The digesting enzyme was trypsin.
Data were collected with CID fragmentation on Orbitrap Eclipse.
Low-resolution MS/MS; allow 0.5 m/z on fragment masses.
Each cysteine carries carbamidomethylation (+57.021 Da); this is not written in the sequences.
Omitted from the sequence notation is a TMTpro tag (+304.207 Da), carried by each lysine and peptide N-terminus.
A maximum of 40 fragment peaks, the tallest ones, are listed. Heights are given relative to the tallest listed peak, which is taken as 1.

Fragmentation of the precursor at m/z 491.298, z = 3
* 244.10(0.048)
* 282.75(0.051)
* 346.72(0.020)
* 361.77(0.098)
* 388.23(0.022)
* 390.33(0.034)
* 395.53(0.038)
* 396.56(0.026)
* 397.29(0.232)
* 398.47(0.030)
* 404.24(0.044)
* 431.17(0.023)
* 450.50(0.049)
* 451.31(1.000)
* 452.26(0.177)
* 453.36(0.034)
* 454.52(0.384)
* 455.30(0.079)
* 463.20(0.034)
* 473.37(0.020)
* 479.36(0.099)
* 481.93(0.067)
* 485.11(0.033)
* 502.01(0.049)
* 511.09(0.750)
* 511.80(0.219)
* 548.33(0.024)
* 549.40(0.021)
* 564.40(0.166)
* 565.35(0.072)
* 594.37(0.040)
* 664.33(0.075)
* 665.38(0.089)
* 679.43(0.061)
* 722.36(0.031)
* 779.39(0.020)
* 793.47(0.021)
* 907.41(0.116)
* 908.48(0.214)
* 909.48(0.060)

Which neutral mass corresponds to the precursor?
From (m/z − 1.00728) × 3 we get 1470.872 Da.

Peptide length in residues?
Its length is 9 residues.

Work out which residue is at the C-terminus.
Residue: lysine (K).

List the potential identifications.
AFAAGADIK (very likely, 90%); else M[Oxidation]LQTNLK (long shot, 5%)
More than one peptide fits the precursor and some of the fragments.

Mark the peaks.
{"451.31": "y1", "511.09": "b8(2+)", "454.52": "b7(2+)", "397.29": "b6(2+)", "908.48": "b7", "452.26": "y1 M+1", "564.40": "y2", "361.77": "b5(2+)", "665.38": "b4", "565.35": "y2 M+1", "679.43": "y3", "909.48": "b7 M+1", "282.75": "y2(2+)", "404.24": "y5(2+)", "594.37": "b3", "722.36": "b5", "388.23": "b6-H2O(2+)", "793.47": "b6"}

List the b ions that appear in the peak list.
b3, b4, b5, b6, b7 and b8.